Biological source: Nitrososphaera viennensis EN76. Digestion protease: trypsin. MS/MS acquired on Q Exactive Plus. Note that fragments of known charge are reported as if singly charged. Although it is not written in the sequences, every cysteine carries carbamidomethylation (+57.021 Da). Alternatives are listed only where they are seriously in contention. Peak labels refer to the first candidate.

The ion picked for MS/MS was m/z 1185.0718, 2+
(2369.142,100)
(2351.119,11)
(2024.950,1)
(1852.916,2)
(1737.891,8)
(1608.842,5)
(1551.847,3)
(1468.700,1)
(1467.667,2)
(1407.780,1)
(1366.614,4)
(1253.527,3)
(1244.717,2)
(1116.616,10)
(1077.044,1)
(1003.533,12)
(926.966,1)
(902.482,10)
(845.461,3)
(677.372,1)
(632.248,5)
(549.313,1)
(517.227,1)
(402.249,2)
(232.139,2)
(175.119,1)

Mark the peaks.
175.12 (y1), 232.14 (y2), 402.25 (y4), 517.23 (b5), 549.31 (y5), 632.25 (b6), 677.37 (y6), 845.46 (y8), 902.48 (y9), 926.97 (y18^2), 1003.53 (y10), 1077.04 (y21^2), 1116.62 (y11), 1244.72 (y12), 1253.53 (b12), 1366.61 (b13), 1407.78 (y13), 1467.67 (b14), 1551.85 (y15), 1608.84 (y16), 1737.89 (y17), 1852.92 (y18), 2024.95 (b20), 2369.14 (p)

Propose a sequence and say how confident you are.
SEKGDDEGGSYKLTGPAQFGLGR
Estimated confidence: 99%

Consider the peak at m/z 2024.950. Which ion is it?
That peak, m/z 2024.950, is b20: the first 20 residues (SEKGDDEGGSYKLTGPAQFG), charge 1+.

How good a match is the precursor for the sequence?
The theoretical m/z is 1185.0720, which gives an error of -0.2 ppm.

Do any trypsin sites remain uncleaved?
2, C-terminal to K3 and K12.

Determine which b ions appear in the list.
b5, b6, b12, b13, b14 and b20.